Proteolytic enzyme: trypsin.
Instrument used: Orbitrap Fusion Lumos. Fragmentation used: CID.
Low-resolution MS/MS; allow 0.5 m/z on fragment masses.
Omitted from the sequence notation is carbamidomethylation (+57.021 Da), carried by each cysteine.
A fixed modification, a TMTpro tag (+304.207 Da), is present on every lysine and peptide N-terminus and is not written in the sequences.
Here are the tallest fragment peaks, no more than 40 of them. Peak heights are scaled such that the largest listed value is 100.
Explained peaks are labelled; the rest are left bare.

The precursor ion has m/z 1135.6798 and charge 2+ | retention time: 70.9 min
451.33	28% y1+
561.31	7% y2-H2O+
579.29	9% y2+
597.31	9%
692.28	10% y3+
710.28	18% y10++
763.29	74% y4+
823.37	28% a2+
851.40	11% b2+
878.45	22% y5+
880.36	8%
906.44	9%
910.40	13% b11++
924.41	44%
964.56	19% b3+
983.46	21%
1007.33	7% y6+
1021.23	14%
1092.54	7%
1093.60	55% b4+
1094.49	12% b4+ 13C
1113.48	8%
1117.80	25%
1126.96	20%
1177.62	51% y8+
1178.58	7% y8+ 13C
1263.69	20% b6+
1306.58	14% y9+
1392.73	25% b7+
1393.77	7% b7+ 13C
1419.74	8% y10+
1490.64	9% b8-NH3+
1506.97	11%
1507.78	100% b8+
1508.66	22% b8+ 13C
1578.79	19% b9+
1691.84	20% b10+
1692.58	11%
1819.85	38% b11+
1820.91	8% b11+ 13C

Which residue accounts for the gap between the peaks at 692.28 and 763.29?
For a gap of 71.01, the match is alanine (A), with residue mass 71.04.

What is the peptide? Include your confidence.
NKLEGLEDALQK 99%